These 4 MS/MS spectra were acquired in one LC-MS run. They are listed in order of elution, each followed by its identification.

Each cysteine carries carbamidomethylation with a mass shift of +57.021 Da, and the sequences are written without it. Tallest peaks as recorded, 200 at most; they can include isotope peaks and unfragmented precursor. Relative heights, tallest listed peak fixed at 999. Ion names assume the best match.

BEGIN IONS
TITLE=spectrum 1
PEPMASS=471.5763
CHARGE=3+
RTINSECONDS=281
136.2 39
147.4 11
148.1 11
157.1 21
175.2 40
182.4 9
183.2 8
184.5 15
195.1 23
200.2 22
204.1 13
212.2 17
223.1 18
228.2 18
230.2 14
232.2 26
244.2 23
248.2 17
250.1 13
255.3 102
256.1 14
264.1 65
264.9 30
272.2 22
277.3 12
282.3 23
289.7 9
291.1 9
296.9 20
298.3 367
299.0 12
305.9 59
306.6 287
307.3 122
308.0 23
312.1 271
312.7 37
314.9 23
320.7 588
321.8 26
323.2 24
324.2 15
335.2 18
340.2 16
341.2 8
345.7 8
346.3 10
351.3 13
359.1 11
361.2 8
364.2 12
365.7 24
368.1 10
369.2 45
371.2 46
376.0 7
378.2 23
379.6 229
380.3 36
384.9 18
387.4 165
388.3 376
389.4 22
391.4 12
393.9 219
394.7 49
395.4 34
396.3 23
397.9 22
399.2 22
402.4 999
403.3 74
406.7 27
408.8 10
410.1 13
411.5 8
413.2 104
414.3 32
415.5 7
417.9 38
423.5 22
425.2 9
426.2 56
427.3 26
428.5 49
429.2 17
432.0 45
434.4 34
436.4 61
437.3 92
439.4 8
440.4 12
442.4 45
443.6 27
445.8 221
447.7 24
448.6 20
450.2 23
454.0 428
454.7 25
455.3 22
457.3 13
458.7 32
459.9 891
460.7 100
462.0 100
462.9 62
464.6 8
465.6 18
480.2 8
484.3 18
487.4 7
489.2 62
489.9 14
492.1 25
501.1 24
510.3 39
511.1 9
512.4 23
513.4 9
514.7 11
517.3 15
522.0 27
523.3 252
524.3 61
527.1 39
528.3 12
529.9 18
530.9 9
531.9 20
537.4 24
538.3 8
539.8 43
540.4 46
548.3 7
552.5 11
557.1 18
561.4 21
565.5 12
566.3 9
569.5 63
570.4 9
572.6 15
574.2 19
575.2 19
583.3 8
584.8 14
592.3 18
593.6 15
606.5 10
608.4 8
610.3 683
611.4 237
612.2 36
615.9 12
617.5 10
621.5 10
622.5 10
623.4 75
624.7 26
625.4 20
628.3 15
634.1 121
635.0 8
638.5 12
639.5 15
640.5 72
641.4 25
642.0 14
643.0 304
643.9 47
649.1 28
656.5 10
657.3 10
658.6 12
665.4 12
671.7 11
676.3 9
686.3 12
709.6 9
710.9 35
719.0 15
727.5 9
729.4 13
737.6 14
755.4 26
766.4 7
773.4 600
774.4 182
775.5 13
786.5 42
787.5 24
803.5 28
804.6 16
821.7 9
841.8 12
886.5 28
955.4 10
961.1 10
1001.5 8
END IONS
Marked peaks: 136.2: immonium Y, 255.3: b(4)-H2O^2+, 320.7: b(5)^2+, 387.4: y(7)^2+, 402.4: b(6)^2+, 413.2: b(3), 414.3: b(3) M+1, 436.4: y(4), 445.8: b(7)^2+, 523.3: y(5), 524.3: y(5) M+1, 610.3: y(6), 611.4: y(6) M+1, 634.1: b(11)^2+ or y(11)-H2O^2+, 640.5: b(5), 641.4: b(5) M+1, 643.0: y(11)^2+, 773.4: y(7), 774.4: y(7) M+1, 803.5: b(6), 804.6: b(6) M+1, 886.5: y(8)
Peptide call: KFHNLYSSTSTK
P(correct): 0.99

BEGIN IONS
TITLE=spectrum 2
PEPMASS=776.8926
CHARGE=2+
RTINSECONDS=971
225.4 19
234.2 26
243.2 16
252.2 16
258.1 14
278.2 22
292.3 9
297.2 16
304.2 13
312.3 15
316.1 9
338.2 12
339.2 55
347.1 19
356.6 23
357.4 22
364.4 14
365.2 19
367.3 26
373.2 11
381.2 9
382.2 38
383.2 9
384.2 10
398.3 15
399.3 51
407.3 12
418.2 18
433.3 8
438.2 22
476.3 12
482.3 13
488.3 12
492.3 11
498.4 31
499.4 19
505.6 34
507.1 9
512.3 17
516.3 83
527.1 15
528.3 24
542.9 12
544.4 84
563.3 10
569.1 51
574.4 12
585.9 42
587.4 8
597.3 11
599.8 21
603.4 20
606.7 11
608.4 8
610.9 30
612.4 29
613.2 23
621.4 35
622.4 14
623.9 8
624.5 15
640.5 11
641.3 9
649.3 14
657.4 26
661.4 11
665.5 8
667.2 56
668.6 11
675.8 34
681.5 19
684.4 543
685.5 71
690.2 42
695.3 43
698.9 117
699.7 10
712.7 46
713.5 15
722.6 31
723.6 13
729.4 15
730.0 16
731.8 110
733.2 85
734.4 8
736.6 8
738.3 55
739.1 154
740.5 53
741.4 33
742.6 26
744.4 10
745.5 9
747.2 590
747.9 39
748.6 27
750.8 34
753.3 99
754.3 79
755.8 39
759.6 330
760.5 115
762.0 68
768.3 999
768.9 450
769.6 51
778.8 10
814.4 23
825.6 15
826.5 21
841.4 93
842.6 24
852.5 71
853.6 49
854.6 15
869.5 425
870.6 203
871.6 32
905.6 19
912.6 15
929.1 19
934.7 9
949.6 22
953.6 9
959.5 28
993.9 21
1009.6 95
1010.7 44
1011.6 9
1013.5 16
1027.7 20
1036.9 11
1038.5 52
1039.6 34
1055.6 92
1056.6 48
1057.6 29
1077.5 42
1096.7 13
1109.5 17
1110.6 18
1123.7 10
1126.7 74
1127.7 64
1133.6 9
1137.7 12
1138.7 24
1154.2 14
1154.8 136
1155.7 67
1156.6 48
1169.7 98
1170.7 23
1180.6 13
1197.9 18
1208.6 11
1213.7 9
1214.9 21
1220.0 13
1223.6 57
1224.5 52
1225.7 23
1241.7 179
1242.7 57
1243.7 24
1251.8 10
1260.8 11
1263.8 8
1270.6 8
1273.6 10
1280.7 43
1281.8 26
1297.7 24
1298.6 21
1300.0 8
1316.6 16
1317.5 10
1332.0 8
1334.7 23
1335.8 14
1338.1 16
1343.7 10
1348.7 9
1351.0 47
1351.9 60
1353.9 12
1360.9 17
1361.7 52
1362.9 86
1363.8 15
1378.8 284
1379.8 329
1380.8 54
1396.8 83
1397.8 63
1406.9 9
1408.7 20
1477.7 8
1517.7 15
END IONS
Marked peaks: 367.3: b(3)-NH3, 399.3: y(3), 498.4: y(4), 516.3: a(4), 544.4: b(4), 684.4: y(5), 685.5: y(5) M+1, 698.9: y(11)^2+, 740.5: b(6), 741.4: b(6) M+1, 768.3: p-H2O^2+, 841.4: a(7), 852.5: b(7)-NH3, 853.6: b(7)-NH3 M+1, 869.5: b(7), 870.6: b(7) M+1, 1009.6: y(8), 1010.7: y(8) M+1, 1038.5: b(8)-NH3, 1039.6: b(8)-NH3 M+1, 1055.6: b(8), 1056.6: b(8) M+1, 1126.7: a(9), 1154.8: b(9), 1155.7: b(9) M+1, 1169.7: y(9), 1170.7: y(9) M+1, 1223.6: b(10)-H2O, 1224.5: b(10)-H2O M+1, 1241.7: b(10), 1242.7: b(10) M+1, 1280.7: y(10)-NH3, 1281.8: y(10)-NH3 M+1, 1297.7: y(10), 1298.6: y(10) M+1, 1361.7: b(11)-NH3, 1378.8: b(11), 1379.8: y(11)-NH3, 1380.8: y(11)-NH3 M+1, 1396.8: y(11), 1397.8: y(11) M+1
Peptide call: RVQCPVEWVSHR
P(correct): 0.99

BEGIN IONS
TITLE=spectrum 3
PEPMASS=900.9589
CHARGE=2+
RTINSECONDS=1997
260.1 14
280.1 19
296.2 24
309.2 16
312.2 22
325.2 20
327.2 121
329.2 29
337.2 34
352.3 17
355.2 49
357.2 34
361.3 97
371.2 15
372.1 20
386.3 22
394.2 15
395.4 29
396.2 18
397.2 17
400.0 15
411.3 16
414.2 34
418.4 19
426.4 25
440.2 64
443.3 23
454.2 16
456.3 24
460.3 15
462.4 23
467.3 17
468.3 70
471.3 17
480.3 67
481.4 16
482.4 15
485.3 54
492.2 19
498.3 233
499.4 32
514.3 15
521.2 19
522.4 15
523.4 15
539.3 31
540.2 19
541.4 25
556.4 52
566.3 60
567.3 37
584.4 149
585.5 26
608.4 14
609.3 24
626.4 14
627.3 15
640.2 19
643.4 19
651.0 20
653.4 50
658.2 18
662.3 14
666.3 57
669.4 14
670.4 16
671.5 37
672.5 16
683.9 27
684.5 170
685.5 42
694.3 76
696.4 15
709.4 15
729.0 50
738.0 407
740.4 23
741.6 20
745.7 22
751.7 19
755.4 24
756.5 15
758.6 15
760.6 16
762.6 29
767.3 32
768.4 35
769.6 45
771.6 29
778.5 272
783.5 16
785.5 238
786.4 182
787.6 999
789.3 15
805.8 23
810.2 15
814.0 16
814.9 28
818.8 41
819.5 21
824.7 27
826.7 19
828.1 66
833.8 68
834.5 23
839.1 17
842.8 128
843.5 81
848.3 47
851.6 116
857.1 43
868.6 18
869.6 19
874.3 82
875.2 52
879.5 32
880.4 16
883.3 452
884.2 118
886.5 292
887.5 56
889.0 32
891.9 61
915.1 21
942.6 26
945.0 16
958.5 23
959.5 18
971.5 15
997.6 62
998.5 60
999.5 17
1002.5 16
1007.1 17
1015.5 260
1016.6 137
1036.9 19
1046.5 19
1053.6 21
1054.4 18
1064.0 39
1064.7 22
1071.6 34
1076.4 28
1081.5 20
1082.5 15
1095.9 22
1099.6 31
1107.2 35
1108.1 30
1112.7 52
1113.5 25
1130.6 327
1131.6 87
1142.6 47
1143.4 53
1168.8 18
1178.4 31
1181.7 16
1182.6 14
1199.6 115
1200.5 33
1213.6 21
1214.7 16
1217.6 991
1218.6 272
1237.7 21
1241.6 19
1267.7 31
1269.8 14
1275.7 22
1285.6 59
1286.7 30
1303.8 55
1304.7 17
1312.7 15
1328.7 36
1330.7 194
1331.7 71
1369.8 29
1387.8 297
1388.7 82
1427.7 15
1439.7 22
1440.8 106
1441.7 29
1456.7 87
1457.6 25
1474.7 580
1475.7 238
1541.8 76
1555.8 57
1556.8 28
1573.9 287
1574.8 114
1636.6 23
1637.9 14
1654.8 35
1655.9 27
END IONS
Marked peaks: 327.2: b(3), 361.3: y(3), 386.3: a(4), 443.3: a(5), 480.3: y(4)-H2O, 481.4: y(4)-H2O M+1, 498.3: y(4), 499.4: y(4) M+1, 556.4: a(6), 584.4: b(6), 585.5: b(6) M+1, 653.4: b(7)-H2O, 671.5: b(7), 672.5: b(7) M+1, 684.5: y(5), 685.5: y(5) M+1, 738.0: y(13)^2+, 778.5: y(14)-H2O^2+, 785.5: y(6), 787.6: y(14)^2+, 851.6: y(15)^2+, 886.5: y(7), 997.6: y(8)-H2O, 1015.5: y(8), 1016.6: b(10), 1099.6: b(11)-H2O, 1130.6: y(9), 1131.6: y(9) M+1, 1199.6: y(10)-H2O, 1200.5: y(10)-H2O M+1, 1217.6: y(10), 1218.6: y(10) M+1, 1285.6: b(12)-H2O, 1330.7: y(11), 1331.7: y(11) M+1, 1369.8: y(12)-H2O, 1387.8: y(12), 1388.7: y(12) M+1, 1440.8: b(13), 1441.7: b(13) M+1, 1456.7: y(13)-H2O, 1457.6: y(13)-H2O M+1, 1474.7: y(13), 1475.7: y(13) M+1, 1541.8: b(14), 1555.8: y(14)-H2O, 1573.9: y(14), 1574.8: y(14) M+1, 1654.8: b(15), 1655.9: b(15) M+1
Peptide call: VQVSGLSDETTWHTLK
P(correct): 0.99

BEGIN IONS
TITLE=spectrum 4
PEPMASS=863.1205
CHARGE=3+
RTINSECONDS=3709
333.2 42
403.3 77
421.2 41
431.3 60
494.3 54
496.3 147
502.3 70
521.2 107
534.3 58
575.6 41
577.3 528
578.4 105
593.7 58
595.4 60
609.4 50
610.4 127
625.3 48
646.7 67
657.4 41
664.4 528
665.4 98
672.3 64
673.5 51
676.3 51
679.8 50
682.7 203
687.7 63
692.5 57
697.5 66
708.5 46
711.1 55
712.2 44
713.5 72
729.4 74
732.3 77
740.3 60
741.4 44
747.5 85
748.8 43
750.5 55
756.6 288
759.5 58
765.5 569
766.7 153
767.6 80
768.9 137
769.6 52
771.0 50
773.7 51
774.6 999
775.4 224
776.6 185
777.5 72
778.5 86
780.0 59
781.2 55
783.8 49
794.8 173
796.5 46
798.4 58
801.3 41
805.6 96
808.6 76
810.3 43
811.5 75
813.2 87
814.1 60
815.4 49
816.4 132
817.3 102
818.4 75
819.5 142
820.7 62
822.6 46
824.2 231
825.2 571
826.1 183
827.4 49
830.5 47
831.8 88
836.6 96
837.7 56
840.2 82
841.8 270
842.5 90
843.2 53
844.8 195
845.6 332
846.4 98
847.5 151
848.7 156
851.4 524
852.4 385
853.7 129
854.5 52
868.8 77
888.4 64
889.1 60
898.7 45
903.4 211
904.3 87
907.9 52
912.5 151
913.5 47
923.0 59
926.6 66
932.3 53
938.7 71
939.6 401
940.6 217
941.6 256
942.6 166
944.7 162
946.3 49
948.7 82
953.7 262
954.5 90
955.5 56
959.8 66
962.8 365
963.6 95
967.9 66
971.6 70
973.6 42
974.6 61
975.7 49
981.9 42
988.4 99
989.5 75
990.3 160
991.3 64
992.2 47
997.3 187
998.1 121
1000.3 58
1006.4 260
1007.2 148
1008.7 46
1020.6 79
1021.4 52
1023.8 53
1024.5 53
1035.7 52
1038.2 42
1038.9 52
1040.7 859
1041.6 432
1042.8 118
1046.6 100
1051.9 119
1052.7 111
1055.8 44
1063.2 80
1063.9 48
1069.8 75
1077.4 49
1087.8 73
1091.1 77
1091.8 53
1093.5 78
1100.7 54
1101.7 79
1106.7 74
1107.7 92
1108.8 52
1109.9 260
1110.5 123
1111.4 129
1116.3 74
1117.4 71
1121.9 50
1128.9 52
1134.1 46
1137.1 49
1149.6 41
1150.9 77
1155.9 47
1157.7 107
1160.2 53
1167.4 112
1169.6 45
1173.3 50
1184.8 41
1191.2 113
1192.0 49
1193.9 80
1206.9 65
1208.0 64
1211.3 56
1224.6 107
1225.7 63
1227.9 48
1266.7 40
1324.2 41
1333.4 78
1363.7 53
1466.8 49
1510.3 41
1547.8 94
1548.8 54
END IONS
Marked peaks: 333.2: y(3), 521.2: b(10)^2+, 577.3: y(5), 578.4: y(5) M+1, 610.4: b(6), 664.4: y(6), 665.4: y(6) M+1, 682.7: y(13)^2+, 747.5: y(7)-H2O, 765.5: y(7), 766.7: y(7) M+1, 768.9: b(15)^2+, 774.6: y(15)^2+, 778.5: b(8), 824.2: y(16)^2+, 825.2: b(16)^2+, 939.6: y(9), 940.6: y(9) M+1, 941.6: b(9), 942.6: b(9) M+1, 953.7: b(19)-H2O^2+, 962.8: b(19)^2+, 997.3: b(20)-H2O^2+, 1006.4: b(20)^2+, 1040.7: b(10), 1041.6: b(10) M+1, 1224.6: b(12), 1225.7: b(12) M+1, 1266.7: y(12), 1363.7: y(13), 1547.8: y(15), 1548.8: y(15) M+1
Peptide call: KGVPDLPAYVPSPVDLSSTSPFGTR
P(correct): 0.99

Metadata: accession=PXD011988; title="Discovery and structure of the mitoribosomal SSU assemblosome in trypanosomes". Species of origin: Trypanosoma brucei brucei TREU927. Conditions of this sample: strain: TREU927; material: affinity-purified mitoribosomal small subunit assembly intermediate. Proteins were digested with trypsin. Measured on LTQ Orbitrap Elite. Fragment tolerance: 0.5 m/z.